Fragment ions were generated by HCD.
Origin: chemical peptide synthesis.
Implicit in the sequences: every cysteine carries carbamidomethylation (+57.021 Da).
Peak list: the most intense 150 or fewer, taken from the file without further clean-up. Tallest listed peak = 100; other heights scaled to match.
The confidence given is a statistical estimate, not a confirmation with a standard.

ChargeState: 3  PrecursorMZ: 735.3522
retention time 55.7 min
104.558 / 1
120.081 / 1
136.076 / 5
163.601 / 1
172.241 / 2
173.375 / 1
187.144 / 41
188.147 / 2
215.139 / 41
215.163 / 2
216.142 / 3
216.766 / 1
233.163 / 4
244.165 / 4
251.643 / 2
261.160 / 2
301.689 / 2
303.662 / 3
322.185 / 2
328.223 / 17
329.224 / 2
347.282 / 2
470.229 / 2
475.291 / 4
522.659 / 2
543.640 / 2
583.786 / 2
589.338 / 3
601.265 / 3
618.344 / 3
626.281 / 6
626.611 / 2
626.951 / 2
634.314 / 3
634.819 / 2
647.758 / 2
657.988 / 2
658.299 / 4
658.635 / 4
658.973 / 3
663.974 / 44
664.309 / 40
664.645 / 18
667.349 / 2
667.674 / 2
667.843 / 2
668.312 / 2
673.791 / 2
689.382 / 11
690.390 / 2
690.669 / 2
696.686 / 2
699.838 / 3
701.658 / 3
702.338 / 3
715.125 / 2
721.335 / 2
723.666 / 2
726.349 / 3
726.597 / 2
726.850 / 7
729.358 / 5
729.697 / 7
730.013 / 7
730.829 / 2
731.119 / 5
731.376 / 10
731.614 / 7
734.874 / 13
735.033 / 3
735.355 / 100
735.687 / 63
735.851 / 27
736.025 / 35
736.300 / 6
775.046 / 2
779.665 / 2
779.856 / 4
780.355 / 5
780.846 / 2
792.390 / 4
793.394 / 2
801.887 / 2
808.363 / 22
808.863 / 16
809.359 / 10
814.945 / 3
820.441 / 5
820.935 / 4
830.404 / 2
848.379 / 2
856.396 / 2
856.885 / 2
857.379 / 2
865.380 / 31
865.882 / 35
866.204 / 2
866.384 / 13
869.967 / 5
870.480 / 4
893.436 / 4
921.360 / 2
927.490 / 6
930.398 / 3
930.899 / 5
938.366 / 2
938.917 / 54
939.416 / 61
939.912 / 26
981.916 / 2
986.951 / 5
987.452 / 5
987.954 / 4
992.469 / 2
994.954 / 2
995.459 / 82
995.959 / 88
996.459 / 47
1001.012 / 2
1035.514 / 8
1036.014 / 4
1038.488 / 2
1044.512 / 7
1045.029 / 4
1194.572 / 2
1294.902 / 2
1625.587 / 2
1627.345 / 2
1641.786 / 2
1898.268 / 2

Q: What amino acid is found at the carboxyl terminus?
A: R (arginine).

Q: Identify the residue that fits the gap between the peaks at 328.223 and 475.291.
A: Difference 147.068, in line with phenylalanine (F) (residue mass 147.068).

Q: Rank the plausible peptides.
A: TILFNGCMTQVFGEHFFR
Confidence in the match: 99%

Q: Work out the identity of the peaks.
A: 120.081 [imm. F]; 187.144 [a2]; 188.147 [a2 iso1]; 215.139 [b2]; 216.142 [b2 iso1]; 233.163 [LF-CO internal]; 261.160 [LF internal]; 303.662 [y4++]; 322.185 [y2]; 328.223 [b3]; 329.224 [b3 iso1]; 470.229 [y7++]; 475.291 [b4]; 583.786 [y9++]; 589.338 [b5]; 626.281 [y15+++]; 626.611 [y15+++ iso1]; 626.951 [y15+++ iso2]; 634.314 [y10++]; 634.819 [y10++ iso1]; 663.974 [y16+++]; 664.309 [y16+++ iso1]; 664.645 [y16+++ iso2]; 699.838 [y11++]; 729.358 [p-H2O+++]; 729.697 [p-H2O+++ iso1]; 735.355 [p+++]; 735.687 [p+++ iso1]; 736.025 [p+++ iso2]; 779.856 [y12++]; 780.355 [y12++ iso1]; 792.390 [y6]; 793.394 [y6 iso1]; 808.363 [y13++]; 808.863 [y13++ iso1]; 809.359 [y13++ iso2]; 865.380 [y14++]; 865.882 [y14++ iso1]; 866.384 [y14++ iso2]; 930.398 [y15-NH3++]; 930.899 [y15-NH3++ iso1]; 938.917 [y15++]; 939.416 [y15++ iso1]; 939.912 [y15++ iso2]; 986.951 [y16-NH3++]; 987.452 [y16-NH3++ iso1]; 987.954 [y16-NH3++ iso2]; 995.459 [y16++]; 995.959 [y16++ iso1]; 996.459 [y16++ iso2]; 1038.488 [b9]